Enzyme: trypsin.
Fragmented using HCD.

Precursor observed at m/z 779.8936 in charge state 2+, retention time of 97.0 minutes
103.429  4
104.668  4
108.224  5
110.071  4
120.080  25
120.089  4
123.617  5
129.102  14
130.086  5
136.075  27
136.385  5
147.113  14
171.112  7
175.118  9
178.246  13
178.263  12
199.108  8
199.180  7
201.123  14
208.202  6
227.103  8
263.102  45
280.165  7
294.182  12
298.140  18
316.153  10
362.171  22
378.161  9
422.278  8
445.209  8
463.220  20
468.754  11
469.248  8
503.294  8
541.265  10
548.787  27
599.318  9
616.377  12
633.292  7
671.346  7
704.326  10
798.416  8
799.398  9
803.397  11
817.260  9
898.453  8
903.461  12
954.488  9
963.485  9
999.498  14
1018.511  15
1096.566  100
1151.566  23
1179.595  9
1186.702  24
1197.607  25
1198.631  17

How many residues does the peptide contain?
13 residues.

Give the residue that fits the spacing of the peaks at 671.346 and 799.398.
A residue mass of 128.059, that of glutamine (Q), matches the observed gap of 128.052.

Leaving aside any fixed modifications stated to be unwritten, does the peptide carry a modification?
No, none.

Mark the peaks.
147.113  y1 +K
294.182  y2 +F
671.346  y5 +DYV
799.398  y6 +Q
1096.566  y9 +PTV
548.787  y9^2+
1197.607  y10 +T
599.318  y10^2+
263.102  b2 +FD
362.171  b3 +V
463.220  b4 +T
129.102  y1-18
130.086  y1-17
1179.595  y10-18
445.209  b4-18
171.112  TP-28 internal
199.108  TP internal
201.123  VT internal
298.140  DVT-18 internal
316.153  DVT internal
541.265  PTVQD internal
704.326  PTVQDY internal
120.080  Imm-F
136.075  Imm-Y

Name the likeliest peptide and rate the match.
1. FDVTPTVQDYVFK - 99%

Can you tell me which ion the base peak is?
Peak at m/z 1096.566, assigned y9: the last 9 residues (PTVQDYVFK), charge 1+.

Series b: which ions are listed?
b2, b3 and b4.

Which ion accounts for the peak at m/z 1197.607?
The ion y10 accounts for m/z 1197.607: the last 10 residues (TPTVQDYVFK), charge 1+.